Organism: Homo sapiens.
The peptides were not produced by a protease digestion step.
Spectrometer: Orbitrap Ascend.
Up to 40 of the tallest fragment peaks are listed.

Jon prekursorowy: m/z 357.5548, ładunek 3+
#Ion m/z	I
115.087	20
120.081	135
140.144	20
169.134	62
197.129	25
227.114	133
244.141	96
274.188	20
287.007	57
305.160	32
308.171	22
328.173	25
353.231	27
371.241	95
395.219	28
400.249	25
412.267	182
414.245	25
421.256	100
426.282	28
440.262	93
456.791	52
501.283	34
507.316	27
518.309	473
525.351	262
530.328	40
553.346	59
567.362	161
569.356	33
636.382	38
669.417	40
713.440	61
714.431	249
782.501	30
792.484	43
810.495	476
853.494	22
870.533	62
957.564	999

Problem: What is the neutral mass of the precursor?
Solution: The value is 1069.643 Da, the product of (m/z − 1.00728) and 3.

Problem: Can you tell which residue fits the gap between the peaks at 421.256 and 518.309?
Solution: The distance between the peaks is 97.053, which fits the residue mass of proline (P), 97.053.

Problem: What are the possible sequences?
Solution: ISRPVPVRF
Conf.: 99%
Lower-ranked matches: none

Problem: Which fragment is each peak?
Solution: 421.256 y3 | 518.309 y4 | 714.431 y6 | 870.533 y7 | 957.564 y8 | 553.346 b5 | 305.160 y2-NH3 | 501.283 y4-NH3 | 525.351 a5 | 169.134 int. PV-CO | 197.129 int. PV | 244.141 int. SR | 353.231 int. RPV | 440.262 int. SRPV | 120.081 immonium F

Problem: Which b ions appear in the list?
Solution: b5.

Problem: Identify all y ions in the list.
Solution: y3, y4, y6, y7 and y8.

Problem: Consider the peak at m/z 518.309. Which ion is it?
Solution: Ion: y4. m/z: 518.309. Corresponds to the last 4 residues (PVRF), charge 1+.

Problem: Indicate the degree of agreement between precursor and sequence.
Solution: The m/z should be 357.5538 in theory, so the error is +2.7 ppm.